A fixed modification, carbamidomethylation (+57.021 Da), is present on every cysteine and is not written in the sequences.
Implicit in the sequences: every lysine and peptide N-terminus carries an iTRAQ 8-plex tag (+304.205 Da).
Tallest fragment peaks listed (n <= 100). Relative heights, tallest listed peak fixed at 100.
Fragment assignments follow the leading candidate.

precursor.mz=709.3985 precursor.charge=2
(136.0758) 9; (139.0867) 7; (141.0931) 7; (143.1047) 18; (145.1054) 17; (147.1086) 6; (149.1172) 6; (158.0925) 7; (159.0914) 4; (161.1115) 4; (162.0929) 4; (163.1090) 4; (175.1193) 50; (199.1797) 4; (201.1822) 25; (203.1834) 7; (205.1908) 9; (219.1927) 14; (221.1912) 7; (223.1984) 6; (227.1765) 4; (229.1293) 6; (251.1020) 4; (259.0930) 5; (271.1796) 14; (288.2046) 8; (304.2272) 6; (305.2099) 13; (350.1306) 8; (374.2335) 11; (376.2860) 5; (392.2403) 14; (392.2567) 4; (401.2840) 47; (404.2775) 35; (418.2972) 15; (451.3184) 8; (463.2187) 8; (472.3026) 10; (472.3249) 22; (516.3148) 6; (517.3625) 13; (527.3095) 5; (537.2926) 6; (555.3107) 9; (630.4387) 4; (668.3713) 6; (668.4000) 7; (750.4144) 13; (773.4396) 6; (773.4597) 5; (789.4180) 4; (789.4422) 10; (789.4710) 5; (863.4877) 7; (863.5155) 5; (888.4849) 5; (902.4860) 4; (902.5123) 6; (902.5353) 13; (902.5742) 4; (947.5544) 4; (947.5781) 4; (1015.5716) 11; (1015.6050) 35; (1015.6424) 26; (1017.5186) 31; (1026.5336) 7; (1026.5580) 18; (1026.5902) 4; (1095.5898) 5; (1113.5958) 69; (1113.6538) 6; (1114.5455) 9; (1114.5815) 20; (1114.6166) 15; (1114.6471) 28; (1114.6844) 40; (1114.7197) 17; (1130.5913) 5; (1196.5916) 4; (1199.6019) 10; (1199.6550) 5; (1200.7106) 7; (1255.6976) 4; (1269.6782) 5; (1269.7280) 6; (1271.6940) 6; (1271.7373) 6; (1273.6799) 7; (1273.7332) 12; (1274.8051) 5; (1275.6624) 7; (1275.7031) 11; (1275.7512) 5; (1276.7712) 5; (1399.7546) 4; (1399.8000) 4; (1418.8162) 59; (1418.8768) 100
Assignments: 175.1193: y1, 288.2046: y2, 401.2840: y3, 516.3148: y4, 750.4144: y6, 863.4877: y7, 1026.5580: y8, 392.2403: b1, 555.3107: b2, 668.4000: b3, 902.4860: b5, 1017.5186: b6, 1130.5913: b7, 158.0925: y1-NH3, 271.1796: y2-NH3, 537.2926: b2-H2O, 527.3095: a2, 463.2187: int(ISFD), 136.0758: Imm-Y, 305.2099: tag ion
Peptide candidates:
#1 SYISFDILR, probability 99%
Mods: only the fixed ones
Monoisotopic mass: 1416.7920 Da
Error: -6.7 ppm
Bond coverage: 7 of 8
From protein: Cysteine--tRNA ligase, cytoplasmic (CARS1, A0ABI7W6C8)
Position in protein: 153-161
Measured neutral mass: 1416.782 Da

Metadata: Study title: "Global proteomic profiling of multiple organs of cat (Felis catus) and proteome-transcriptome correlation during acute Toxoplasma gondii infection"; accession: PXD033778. Organism(s): Felis catus. Sample details: time: 7 days post-infection. Digestion of the proteins employed trypsin. Instrument used: TripleTOF 5600.